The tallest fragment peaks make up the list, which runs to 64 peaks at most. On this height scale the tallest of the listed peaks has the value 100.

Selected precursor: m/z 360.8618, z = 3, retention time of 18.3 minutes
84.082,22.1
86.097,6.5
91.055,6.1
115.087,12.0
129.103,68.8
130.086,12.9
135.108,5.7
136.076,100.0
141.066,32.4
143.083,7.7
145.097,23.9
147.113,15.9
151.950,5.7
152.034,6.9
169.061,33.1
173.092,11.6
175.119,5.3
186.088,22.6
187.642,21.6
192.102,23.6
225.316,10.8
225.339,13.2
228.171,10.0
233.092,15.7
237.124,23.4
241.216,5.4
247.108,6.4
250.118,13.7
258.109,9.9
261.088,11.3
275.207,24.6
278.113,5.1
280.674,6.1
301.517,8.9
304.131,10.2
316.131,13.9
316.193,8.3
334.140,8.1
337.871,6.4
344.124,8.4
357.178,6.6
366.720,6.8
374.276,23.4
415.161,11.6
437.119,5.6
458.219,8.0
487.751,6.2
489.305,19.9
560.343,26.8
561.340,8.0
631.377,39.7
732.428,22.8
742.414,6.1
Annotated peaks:
mz,ion
84.082,Imm-K-NH3
115.087,int. AA-CO
129.103,y(1)-H2O
130.086,y(1)-NH3
136.076,Imm-Y
143.083,int. AA
145.097,int. TA-CO
147.113,y(1)
169.061,b(2)-NH3
173.092,int. TA
186.088,b(2)
187.642,y(3) 2+
228.171,int. VK
250.118,int. NY-CO
258.109,int. AAD
275.207,y(2)
278.113,int. NY
280.674,y(5) 2+
316.193,y(6) 2+
357.178,int. AADV
366.720,y(7) 2+
374.276,y(3)
489.305,y(4)
560.343,y(5)
631.377,y(6)
732.428,y(7)
Peptide: ANYTAADVKK - 0.99
Mods: none | Theoretical neutral mass: 1079.5611 Da | Precursor mass error: +2.3 ppm | Share of listed intensity explained: 67% | Bond coverage: 8 of 9 | From protein: Elongation factor Ts (tsf, A0ABY6ICE8) | Protein's organism: Streptomyces peucetius | Order not fixed by the main ion series: A1-N2

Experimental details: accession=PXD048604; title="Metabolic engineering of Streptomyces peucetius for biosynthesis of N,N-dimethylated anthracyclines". The biological material was derived from Streptomyces peucetius subsp. caesius. Protease used: trypsin. Fragmentation: HCD; instrument: Q Exactive HF.